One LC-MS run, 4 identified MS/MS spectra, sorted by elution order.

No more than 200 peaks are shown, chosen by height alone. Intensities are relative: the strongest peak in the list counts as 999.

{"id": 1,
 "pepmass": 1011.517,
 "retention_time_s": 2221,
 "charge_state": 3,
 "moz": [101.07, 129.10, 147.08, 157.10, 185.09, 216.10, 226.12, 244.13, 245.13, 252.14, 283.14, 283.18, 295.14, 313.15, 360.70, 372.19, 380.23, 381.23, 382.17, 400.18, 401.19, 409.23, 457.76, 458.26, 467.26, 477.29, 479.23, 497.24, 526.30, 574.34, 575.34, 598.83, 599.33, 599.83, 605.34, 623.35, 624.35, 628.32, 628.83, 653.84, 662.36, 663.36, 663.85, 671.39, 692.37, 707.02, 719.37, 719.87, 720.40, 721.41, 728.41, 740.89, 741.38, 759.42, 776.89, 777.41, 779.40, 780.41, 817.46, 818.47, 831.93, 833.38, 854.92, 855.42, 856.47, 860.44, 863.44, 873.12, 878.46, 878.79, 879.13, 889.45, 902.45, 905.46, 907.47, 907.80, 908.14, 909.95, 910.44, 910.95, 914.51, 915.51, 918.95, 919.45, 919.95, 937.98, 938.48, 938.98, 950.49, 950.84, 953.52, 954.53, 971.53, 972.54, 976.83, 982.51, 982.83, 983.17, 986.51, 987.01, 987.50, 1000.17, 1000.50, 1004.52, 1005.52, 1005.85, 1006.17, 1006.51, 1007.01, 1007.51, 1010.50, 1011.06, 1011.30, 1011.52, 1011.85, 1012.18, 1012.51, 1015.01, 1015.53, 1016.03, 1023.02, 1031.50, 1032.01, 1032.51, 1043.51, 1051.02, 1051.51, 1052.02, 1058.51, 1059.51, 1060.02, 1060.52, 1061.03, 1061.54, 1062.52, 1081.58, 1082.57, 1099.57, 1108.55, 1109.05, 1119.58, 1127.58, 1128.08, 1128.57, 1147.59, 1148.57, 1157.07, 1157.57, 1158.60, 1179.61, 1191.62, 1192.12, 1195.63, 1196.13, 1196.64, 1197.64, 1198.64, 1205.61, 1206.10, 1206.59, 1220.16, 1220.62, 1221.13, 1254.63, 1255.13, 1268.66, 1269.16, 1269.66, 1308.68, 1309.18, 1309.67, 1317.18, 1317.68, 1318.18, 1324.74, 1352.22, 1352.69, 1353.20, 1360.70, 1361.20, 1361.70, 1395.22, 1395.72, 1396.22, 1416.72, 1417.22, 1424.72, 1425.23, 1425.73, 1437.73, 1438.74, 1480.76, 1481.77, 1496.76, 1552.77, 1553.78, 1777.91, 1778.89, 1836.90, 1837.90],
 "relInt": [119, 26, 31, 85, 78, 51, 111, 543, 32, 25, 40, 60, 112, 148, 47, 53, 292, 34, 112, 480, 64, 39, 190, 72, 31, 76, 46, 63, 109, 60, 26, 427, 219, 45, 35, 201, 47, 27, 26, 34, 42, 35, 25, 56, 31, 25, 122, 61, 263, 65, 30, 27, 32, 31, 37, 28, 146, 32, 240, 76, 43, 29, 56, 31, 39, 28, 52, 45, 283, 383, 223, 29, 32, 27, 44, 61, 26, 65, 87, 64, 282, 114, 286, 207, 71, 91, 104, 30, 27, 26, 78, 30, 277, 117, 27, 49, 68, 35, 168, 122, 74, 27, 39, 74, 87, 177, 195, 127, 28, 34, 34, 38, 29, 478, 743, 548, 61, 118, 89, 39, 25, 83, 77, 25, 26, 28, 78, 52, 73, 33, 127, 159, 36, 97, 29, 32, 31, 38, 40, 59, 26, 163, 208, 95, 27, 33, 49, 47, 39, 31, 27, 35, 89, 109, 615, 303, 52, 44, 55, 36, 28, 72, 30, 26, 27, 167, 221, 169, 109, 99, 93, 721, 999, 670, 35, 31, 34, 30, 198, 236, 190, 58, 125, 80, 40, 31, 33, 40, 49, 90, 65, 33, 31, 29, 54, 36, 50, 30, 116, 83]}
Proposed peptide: SPQSPPGKPQGPPPQGGNQPQGPPPPPGKPQ [secure]
Formula: C134H206N40O41
Backbone bonds with an ion: 23 of 30
Labelled peaks:
ion	m/z
imm. Q	101.07
y1	147.08
a2	157.10
b2	185.09
internal QS	216.10
y2-H2O	226.12
y2	244.13
y2 isotope	245.13
internal PQG	283.14
internal PGK	283.18
b3-H2O	295.14
b3	313.15
y7++	360.70
internal PPGK	380.23
internal PPGK isotope	381.23
b4-H2O	382.17
b4	400.18
b4 isotope	401.19
y8++	409.23
y9++	457.76
y9++ isotope	458.26
internal PPGKP	477.29
b5-H2O	479.23
b5	497.24
y5	526.30
internal PPPPGK	574.34
y12++	598.83
y12++ isotope	599.33
y12++ 2nd isotope	599.83
internal PPGKPQ	605.34
y6	623.35
y6 isotope	624.35
b13++	628.32
b13++ isotope	628.83
y7	720.40
y7 isotope	721.41
b15++	740.89
y16++	776.89
b8	779.40
b8 isotope	780.41
y8	817.46
y8 isotope	818.47
b18++	854.92
b18++ isotope	855.42
y18++	889.45
y28+++	907.47
y28+++ isotope	907.80
y28+++ 2nd isotope	908.14
b19-H2O++	909.95
b19-NH3++	910.44
b19-NH3++ isotope	910.95
y9	914.51
y9 isotope	915.51
b19++	918.95
b19++ isotope	919.45
b19++ 2nd isotope	919.95
y19++	937.98
y19++ isotope	938.48
y19++ 2nd isotope	938.98
y10	971.53
y10 isotope	972.54
y30+++	982.51
y20++	986.51
y20++ isotope	987.01
y20++ 2nd isotope	987.50
b10	1004.52
parent-H2O+++	1005.52
parent-NH3+++	1005.85
parent-NH3+++ isotope	1006.17
parent-NH3+++ 2nd isotope	1006.51
parent+++	1011.52
parent+++ isotope	1011.85
parent+++ 2nd isotope	1012.18
parent+++ 3rd isotope	1012.51
y21++	1015.01
b21++	1031.50
b21++ isotope	1032.01
b21++ 2nd isotope	1032.51
b22-H2O++	1051.02
b22-NH3++	1051.51
b22-NH3++ isotope	1052.02
b22++	1060.02
b22++ isotope	1060.52
b22++ 2nd isotope	1061.03
y11-NH3	1082.57
b23++	1108.55
b23++ isotope	1109.05
y23++	1127.58
y23++ isotope	1128.08
y23++ 2nd isotope	1128.57
b24-NH3++	1148.57
b24++	1157.07
b24++ isotope	1157.57
b12	1158.60
y12-NH3	1179.61
y24++	1191.62
y24++ isotope	1192.12
y12	1196.64
y12 isotope	1197.64
y12 2nd isotope	1198.64
b25++	1205.61
y26++	1268.66
y26++ isotope	1269.16
y26++ 2nd isotope	1269.66
y27-NH3++	1308.68
y27-NH3++ isotope	1309.18
y27++	1317.18
y27++ isotope	1317.68
y27++ 2nd isotope	1318.18
b14	1352.69
y28++	1360.70
y28++ isotope	1361.20
y28++ 2nd isotope	1361.70
b29++	1395.22
b29++ isotope	1395.72
b29++ 2nd isotope	1396.22
y29++	1424.72
y29++ isotope	1425.23
y29++ 2nd isotope	1425.73
b15	1480.76
y16	1552.77
y16 isotope	1553.78
y18	1777.91
b19	1836.90
b19 isotope	1837.90

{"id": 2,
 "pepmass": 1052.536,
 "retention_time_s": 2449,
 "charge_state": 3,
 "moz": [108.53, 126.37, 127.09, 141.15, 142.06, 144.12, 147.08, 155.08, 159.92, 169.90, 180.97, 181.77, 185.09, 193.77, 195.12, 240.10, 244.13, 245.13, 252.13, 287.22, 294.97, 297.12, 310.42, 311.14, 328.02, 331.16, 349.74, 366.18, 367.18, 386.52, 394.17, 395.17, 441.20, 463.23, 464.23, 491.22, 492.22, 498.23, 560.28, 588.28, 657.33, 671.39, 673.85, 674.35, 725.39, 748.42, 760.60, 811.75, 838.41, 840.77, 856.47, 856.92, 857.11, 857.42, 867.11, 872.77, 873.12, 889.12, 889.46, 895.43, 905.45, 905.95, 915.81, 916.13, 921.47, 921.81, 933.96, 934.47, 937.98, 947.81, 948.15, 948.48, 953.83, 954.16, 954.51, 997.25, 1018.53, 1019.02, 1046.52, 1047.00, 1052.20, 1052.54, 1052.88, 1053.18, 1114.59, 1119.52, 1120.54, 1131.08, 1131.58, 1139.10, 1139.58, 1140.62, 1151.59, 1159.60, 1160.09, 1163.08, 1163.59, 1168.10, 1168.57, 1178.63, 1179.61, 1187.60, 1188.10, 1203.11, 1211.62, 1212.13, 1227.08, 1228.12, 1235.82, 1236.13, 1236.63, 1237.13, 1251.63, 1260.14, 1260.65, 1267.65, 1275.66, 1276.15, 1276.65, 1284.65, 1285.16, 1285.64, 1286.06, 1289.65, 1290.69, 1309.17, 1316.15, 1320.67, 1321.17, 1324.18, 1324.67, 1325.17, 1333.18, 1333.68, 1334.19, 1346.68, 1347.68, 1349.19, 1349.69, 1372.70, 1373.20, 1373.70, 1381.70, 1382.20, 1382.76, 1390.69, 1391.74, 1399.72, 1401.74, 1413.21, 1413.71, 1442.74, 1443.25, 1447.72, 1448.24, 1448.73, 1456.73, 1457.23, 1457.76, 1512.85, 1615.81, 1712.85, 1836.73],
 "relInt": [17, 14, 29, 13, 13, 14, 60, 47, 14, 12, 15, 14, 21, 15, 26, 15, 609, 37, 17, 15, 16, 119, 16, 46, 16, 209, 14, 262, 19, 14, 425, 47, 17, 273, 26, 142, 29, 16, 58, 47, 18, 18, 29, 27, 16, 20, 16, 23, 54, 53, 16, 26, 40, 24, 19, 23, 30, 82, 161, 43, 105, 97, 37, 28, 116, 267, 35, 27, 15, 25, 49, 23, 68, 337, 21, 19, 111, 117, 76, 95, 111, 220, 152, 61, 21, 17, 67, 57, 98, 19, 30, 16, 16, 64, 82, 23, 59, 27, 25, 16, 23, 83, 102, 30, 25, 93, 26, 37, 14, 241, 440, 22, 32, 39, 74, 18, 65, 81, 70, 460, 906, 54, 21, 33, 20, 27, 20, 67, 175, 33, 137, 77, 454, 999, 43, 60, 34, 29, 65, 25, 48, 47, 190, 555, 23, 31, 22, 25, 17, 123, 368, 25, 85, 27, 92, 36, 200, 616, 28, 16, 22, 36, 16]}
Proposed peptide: [Gln->pyro-Glu]-QQGPPPPPPGKPQGPPPQGGRPQGPPQGQSPQ [probable]
Formula: C139H211N43O42
Backbone bonds with an ion: 21 of 31
Labelled peaks:
ion	m/z
internal GP-CO	127.09
y1	147.08
internal GP	155.08
internal SP	185.09
b2	240.10
y2	244.13
y2 isotope	245.13
internal GPP	252.13
b3	297.12
y3	331.16
a4	366.18
a4 isotope	367.18
b4	394.17
b4 isotope	395.17
a5	463.23
a5 isotope	464.23
b5	491.22
b5 isotope	492.22
y5-H2O	498.23
a6	560.28
b6	588.28
b14++	673.85
b14++ isotope	674.35
y8	838.41
y17++	856.92
y17++ isotope	857.42
y9	895.43
y18++	905.45
y18++ isotope	905.95
y19++	933.96
y19++ isotope	934.47
y29+++	953.83
b21++	1018.53
b21++ isotope	1019.02
y21++	1046.52
y11	1120.54
b23++	1131.08
b23++ isotope	1131.58
b24++	1159.60
b24++ isotope	1160.09
y24++	1187.60
y24++ isotope	1188.10
y25++	1236.13
y25++ isotope	1236.63
y25++ 2nd isotope	1237.13
y26-H2O++	1275.66
y26-H2O++ isotope	1276.15
y26-H2O++ 2nd isotope	1276.65
y26++	1284.65
y26++ isotope	1285.16
b27++	1320.67
b27++ isotope	1321.17
y27-H2O++	1324.18
y27-NH3++	1324.67
y27-NH3++ isotope	1325.17
y27++	1333.18
y27++ isotope	1333.68
y27++ 2nd isotope	1334.19
b14	1346.68
b14 isotope	1347.68
b28++	1349.19
b28++ isotope	1349.69
y28-H2O++	1372.70
y28-NH3++	1373.20
y28-NH3++ isotope	1373.70
y28++	1381.70
y28++ isotope	1382.20
y14	1390.69
b29++	1413.21
b29++ isotope	1413.71
b30-H2O++	1447.72
b30++	1456.73
b30++ isotope	1457.23
y16	1615.81
y17	1712.85

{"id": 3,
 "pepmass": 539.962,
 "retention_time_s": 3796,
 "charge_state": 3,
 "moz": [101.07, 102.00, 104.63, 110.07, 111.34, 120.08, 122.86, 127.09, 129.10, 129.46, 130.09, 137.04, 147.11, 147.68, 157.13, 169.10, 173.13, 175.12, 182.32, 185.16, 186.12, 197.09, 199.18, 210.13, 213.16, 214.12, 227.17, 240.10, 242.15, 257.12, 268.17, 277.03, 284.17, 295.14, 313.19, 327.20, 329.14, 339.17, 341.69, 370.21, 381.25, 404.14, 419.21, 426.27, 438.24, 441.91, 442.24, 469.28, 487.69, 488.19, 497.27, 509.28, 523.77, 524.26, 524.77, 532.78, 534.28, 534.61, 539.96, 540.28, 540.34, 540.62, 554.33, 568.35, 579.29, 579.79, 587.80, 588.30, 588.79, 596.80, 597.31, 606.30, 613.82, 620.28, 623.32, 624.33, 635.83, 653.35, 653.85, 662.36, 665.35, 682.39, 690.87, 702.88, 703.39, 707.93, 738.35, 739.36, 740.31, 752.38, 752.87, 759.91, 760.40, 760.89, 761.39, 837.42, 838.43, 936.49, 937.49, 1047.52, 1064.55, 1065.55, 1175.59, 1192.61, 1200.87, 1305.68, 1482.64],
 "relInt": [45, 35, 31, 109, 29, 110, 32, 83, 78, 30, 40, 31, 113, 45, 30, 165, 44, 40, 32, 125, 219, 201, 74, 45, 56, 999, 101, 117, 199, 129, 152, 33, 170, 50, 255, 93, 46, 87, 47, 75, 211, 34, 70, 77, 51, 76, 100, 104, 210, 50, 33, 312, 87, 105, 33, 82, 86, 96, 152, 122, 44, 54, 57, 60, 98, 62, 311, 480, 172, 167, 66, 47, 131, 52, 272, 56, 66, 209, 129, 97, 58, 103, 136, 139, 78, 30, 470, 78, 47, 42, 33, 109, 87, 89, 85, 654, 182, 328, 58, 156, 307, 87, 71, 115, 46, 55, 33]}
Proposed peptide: VNVIQQVVDNPQHK [secure]
Formula: C70H116N22O22
Backbone bonds with an ion: 12 of 13
Labelled peaks:
ion	m/z
imm. Q	101.07
imm. H	110.07
y1-H2O	129.10
y1-NH3	130.09
y1	147.11
internal VI-CO	185.16
a2	186.12
b2-NH3	197.09
internal VI	213.16
b2	214.12
internal IQ	242.15
internal QQ	257.12
y2	284.17
b3	313.19
internal NVI	327.20
internal VDN	329.14
internal IQQ	370.21
y7++	419.21
b4	426.27
y4	509.28
y9-H2O++	523.77
y9-NH3++	524.26
y9++	532.78
parent-NH3+++	534.28
parent-NH3+++ isotope	534.61
b5	554.33
y10-H2O++	587.80
y10-NH3++	588.30
y10-NH3++ isotope	588.79
y10++	596.80
y5-NH3	606.30
y5	623.32
y5 isotope	624.33
y11++	653.35
y11++ isotope	653.85
b6	682.39
y12++	702.88
y12++ isotope	703.39
y6	738.35
y6 isotope	739.36
y13++	759.91
y13++ isotope	760.40
y7	837.42
y7 isotope	838.43
y8	936.49
y8 isotope	937.49
y9-NH3	1047.52
y9	1064.55
y9 isotope	1065.55
y10-NH3	1175.59
y10	1192.61
y11	1305.68

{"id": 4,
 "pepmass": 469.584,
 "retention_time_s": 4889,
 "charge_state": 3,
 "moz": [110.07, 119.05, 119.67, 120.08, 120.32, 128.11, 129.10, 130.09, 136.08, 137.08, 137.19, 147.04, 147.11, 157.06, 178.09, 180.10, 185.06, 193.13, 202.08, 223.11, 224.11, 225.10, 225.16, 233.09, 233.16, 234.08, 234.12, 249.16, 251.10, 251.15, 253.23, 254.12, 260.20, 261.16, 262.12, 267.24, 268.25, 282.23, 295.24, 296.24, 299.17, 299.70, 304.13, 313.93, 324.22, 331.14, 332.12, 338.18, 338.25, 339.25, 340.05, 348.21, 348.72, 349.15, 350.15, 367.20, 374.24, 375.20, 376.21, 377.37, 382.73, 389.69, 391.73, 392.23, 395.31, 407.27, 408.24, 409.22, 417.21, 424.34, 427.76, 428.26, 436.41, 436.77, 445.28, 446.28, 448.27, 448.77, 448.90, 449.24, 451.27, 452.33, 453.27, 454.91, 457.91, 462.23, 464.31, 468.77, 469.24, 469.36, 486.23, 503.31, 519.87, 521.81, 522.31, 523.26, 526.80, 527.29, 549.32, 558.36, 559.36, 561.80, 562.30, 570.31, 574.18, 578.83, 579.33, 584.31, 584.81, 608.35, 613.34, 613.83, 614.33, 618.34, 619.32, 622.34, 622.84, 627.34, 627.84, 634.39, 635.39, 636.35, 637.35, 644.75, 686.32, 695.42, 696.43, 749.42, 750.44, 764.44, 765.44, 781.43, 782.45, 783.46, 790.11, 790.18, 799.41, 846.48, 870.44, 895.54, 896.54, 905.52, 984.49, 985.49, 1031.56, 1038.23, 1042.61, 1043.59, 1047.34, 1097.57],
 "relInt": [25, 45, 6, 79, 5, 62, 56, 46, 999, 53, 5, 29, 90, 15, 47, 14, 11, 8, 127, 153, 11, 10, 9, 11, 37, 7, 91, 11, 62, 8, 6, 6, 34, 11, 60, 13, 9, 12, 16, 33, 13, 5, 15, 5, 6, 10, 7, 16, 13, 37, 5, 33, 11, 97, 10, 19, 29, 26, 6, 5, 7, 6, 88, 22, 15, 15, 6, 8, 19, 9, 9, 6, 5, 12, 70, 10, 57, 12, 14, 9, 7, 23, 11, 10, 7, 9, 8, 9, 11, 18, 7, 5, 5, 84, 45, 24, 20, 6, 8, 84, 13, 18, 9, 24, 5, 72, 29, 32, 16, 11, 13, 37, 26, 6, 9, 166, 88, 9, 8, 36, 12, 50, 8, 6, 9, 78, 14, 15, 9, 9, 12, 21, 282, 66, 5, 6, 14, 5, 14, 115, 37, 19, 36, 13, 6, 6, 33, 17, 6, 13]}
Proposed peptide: YSNFISHLANIK [secure]
Formula: C65H99N17O18
Backbone bonds with an ion: 11 of 11
Labelled peaks:
ion	m/z
imm. H	110.07
imm. F	120.08
y1-H2O	129.10
y1-NH3	130.09
imm. Y	136.08
imm. Y isotope	137.08
y1	147.11
internal SN	202.08
a2	223.11
a2 isotope	224.11
internal SH	225.10
b2-H2O	233.09
internal FI-CO	233.16
internal NF-CO	234.12
b2	251.10
internal HL	251.15
y2	260.20
internal FI	261.16
internal NF	262.12
internal SNF-H2O	331.14
internal ISH	338.18
y6++	348.21
y6++ isotope	348.72
internal SNF	349.15
internal SNF isotope	350.15
y3	374.24
internal NFI	375.20
y7++	391.73
y7++ isotope	392.23
internal SHLA	409.22
y4	445.28
y4 isotope	446.28
y8++	448.27
y8++ isotope	448.77
internal SNFI	462.23
y9++	521.81
y9++ isotope	522.31
y5	558.36
y5 isotope	559.36
y10-NH3++	570.31
y10++	578.83
y10++ isotope	579.33
y11-H2O++	613.34
y11-NH3++	613.83
y11-NH3++ isotope	614.33
y11++	622.34
y11++ isotope	622.84
y6	695.42
y7-H2O	764.44
y7	782.45
y7 isotope	783.46
y8	895.54
y8 isotope	896.54
y9	1042.61

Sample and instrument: The biological material was derived from Homo sapiens. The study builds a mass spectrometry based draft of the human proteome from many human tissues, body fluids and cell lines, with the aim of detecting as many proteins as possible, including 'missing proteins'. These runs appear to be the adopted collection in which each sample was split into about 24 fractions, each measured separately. Fragmentation: HCD.